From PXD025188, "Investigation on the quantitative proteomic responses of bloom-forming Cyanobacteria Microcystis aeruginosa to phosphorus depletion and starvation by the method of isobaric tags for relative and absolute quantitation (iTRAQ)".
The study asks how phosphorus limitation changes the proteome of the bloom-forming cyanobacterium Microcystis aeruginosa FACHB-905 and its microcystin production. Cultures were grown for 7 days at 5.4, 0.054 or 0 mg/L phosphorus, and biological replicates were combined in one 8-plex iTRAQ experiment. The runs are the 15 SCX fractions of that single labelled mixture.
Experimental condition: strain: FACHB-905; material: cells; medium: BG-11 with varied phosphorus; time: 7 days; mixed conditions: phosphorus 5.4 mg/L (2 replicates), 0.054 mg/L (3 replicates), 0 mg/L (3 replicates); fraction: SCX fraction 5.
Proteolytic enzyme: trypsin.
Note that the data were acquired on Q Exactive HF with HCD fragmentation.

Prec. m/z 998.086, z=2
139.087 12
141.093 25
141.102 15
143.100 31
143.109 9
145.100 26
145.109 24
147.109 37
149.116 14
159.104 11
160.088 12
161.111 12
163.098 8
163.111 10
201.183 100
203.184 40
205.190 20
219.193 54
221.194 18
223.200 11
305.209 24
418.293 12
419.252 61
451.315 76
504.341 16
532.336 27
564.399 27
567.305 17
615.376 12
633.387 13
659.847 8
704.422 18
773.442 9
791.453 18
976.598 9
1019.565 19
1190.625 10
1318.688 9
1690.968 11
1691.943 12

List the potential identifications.
(itraq8)-NLTASIDGNQILK(itraq8)
Match probability: 99%
Also possible: none found

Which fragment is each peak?
451.315 -> y1; 564.399 -> y2; 976.598 -> y6; 419.252 -> b1; 532.336 -> b2; 633.387 -> b3; 704.422 -> b4; 791.453 -> b5; 1019.565 -> b7; 1190.625 -> b9; 1318.688 -> b10; 615.376 -> b3-H2O; 773.442 -> b5-H2O; 504.341 -> a2; 305.209 -> cleaved tag

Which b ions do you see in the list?
b1, b2, b3, b4, b5, b7, b9 and b10.